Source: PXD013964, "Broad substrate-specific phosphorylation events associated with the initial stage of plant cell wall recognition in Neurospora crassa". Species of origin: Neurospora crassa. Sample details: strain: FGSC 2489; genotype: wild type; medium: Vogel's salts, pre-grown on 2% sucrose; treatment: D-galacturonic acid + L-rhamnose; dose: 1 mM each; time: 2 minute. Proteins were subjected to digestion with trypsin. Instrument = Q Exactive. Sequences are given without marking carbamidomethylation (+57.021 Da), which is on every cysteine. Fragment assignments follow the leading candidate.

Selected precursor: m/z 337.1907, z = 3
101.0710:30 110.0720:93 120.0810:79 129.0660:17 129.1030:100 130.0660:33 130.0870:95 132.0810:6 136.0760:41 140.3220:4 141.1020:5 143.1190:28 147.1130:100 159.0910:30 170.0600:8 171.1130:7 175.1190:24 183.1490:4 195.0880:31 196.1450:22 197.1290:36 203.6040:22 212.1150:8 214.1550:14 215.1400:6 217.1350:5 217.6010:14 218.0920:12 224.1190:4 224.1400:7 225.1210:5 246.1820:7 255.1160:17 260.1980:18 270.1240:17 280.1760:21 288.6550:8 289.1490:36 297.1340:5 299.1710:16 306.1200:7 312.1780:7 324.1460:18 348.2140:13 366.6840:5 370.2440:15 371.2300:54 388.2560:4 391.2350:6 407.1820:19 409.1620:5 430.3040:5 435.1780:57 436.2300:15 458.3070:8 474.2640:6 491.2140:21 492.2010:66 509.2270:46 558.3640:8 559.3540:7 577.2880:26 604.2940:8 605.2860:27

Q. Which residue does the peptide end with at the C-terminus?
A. Lysine [K].

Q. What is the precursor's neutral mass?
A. 1008.550 Da, from (m/z − 1.00728) × 3.

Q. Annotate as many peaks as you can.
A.
- y1 +K, 147.1130
- y2 +I, 260.1980
- y3 +Q, 388.2560
- y5 +GI, 558.3640
- y6++ +H, 348.2140
- b4, 509.2270
- b4++, 255.1160
- y1-H2O, 129.1030
- y1-NH3, 130.0870
- y3-H2O, 370.2440
- y3-NH3, 371.2300
- b2-H2O, 297.1340
- b3-NH3, 435.1780
- b3-H2O++, 217.6010
- b3-NH3++, 218.0920
- b4-H2O, 491.2140
- b4-NH3, 492.2010
- b5-H2O, 604.2940
- b5-NH3, 605.2860
- b6-H2O++, 366.6840
- a1, 101.0710
- int(GI-CO), 143.1190
- int(GI), 171.1130
- int(HG), 195.0880
- int(GIQ), 299.1710
- int(WH), 324.1460
- int(HGIQ), 436.2300
- imm. H, 110.0720
- imm. W, 159.0910

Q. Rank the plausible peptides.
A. QWHGIQIK
Reliability: very strong

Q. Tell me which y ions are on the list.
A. y1, y2, y3, y5 and y6.

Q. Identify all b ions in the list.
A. b4.

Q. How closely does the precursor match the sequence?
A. m/z (calc) = 337.1908; error = -0.2 ppm.